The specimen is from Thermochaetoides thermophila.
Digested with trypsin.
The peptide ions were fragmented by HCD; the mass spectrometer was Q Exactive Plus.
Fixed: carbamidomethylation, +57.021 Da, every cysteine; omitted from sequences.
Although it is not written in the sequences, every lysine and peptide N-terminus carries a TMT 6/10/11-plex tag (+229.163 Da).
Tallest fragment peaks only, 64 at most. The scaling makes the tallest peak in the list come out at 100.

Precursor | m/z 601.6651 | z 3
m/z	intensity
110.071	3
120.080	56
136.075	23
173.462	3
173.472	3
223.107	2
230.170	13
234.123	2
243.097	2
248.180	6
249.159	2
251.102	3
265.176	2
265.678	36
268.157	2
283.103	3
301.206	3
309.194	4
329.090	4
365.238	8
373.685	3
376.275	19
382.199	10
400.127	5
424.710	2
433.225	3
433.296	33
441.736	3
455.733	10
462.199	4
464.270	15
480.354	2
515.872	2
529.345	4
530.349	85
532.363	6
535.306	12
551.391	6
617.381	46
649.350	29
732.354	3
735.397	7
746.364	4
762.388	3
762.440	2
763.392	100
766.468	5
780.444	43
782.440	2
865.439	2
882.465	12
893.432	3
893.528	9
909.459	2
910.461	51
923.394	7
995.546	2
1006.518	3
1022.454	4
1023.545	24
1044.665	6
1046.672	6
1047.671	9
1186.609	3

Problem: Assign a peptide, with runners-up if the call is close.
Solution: AYANNFLYSPGK, 99%

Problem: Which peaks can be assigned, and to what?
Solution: 763.392 [b5], 530.349 [y3], 120.080 [immonium F], 910.461 [b6], 617.381 [y4], 780.444 [y5], 265.678 [y3++], 433.296 [y2], 649.350 [b4], 1023.545 [b7], 136.075 [immonium Y], 376.275 [y1], 464.270 [b2], 230.170 [intact tag], 535.306 [b3], 882.465 [a6], 893.528 [y6], 735.397 [a5], 746.364 [b5-NH3], 309.194 [y4++], 301.206 [b1], 1006.518 [b7-NH3], 251.102 [int(YS)], 1186.609 [b8], 893.432 [b6-NH3], 223.107 [int(YS-CO)], 995.546 [a7], 762.440 [y5-H2O]

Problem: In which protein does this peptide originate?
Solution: NADH dehydrogenase [ubiquinone] iron-sulfur protein 4, mitochondrial (CTHT_0039340, G0S3Y7, Chaetomium thermophilum), residues 192 to 203.

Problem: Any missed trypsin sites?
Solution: None present.

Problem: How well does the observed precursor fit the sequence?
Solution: Calc. m/z 601.6662, error -1.9 ppm.